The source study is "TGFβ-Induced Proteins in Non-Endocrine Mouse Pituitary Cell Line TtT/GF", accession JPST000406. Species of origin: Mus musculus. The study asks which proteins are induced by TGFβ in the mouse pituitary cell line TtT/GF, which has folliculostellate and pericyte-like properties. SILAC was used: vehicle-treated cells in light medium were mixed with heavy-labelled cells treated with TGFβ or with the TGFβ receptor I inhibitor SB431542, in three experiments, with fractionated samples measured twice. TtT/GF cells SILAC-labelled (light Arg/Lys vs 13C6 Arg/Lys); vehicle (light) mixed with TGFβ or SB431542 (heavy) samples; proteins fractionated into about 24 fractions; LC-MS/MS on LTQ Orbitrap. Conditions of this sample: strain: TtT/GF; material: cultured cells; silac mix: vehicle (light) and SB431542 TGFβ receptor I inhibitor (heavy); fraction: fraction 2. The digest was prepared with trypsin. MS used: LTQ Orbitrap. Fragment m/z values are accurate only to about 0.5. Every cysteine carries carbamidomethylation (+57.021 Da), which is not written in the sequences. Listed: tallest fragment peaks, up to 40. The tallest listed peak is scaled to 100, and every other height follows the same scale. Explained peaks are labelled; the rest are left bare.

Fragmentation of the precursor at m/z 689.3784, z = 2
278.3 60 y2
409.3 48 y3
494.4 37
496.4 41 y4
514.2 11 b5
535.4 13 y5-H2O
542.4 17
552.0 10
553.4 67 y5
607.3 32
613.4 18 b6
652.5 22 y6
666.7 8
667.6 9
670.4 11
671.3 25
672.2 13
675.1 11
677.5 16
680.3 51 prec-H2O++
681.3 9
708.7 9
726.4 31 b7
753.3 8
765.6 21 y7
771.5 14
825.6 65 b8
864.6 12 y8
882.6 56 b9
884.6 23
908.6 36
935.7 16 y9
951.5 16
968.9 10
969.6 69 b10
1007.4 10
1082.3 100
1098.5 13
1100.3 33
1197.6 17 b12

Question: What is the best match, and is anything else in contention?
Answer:
#1 DLDVAVLVGSMPR(+6)	high, 99%

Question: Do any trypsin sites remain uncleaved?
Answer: None were missed.

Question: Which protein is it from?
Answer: Malate dehydrogenase, cytoplasmic (Mdh1, P14152), residues 80 to 92.

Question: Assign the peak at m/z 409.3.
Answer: m/z 409.3 represents y3, namely the last 3 residues (MPR), charge 1+.

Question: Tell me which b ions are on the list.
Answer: b5, b6, b7, b8, b9, b10 and b12.